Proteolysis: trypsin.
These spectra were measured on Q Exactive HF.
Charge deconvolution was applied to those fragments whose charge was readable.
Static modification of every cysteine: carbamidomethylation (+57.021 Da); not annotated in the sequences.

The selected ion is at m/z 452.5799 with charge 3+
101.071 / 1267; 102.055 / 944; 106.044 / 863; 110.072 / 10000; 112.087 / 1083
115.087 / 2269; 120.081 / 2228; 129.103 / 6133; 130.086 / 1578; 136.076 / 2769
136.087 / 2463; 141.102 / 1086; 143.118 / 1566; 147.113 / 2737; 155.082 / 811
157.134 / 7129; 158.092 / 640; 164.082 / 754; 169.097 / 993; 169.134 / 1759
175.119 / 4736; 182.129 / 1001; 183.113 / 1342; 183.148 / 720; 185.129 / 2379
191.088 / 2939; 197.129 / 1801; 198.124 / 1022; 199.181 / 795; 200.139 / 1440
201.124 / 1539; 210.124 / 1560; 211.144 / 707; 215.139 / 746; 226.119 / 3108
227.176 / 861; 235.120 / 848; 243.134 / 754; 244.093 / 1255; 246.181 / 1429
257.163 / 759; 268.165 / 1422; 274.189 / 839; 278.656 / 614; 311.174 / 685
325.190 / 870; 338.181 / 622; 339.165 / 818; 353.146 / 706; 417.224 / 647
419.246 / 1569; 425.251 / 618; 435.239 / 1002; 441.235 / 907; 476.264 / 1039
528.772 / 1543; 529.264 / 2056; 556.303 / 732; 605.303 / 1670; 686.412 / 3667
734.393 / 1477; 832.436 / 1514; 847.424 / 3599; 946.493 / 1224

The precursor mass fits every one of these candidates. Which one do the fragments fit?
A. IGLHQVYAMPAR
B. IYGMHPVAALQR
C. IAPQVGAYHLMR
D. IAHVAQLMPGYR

C
Count the b and y ions that match: 1 for A, 1 for B, 8 for C and 3 for D.

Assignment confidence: 0.99
Peak labels: 175.119 [y1], 419.246 [y3], 210.124 [y3^2], 556.303 [y4], 278.656 [y4^2], 847.424 [y7], 946.493 [y8], 185.129 [b2], 158.092 [y1-NH3], 529.264 [y9-NH3^2], 157.134 [a2], 325.190 [PQV internal], 101.071 [immonium Q], 110.072 [immonium H], 112.087 [immonium R-NH3], 136.076 [immonium Y]